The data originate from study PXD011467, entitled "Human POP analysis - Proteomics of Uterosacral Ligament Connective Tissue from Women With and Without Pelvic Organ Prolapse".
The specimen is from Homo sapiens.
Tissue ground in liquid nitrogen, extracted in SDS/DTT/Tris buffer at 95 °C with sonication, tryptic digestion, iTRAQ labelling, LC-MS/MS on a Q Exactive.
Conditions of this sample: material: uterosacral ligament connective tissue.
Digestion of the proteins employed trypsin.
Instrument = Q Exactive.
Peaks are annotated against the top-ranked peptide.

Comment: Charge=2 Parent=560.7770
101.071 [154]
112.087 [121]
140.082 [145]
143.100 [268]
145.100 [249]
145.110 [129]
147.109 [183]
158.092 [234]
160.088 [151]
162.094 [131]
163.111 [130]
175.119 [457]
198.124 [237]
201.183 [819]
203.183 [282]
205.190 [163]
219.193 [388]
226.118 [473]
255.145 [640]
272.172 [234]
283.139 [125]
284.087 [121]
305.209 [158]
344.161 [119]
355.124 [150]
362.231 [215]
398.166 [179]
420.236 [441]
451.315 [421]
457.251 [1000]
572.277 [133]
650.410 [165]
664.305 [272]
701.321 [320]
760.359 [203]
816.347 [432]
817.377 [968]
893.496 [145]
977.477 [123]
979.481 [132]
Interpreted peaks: y1 +R = 175.12; y2 +P = 272.17; y4 +GQ = 457.25; y5 +D = 572.28; y6 +E = 701.32; b1 +(itraq8)-D = 420.24; b3 +ED = 664.31; y1-NH3 = 158.09; y2-NH3 = 255.15; GQP internal = 283.14; DGQP internal = 398.17; immonium Q = 101.07; immonium R-NH3 = 112.09
Matches:
- (itraq8)-DEDGQPR (confidence 99%)
Elemental formula: C38[13C]7H73N14[15N]O18
Error: -6.1 ppm
Backbone bonds with an ion: 5 of 6
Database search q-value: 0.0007
Protein's organism: Homo sapiens
Observed mass: 1119.539 Da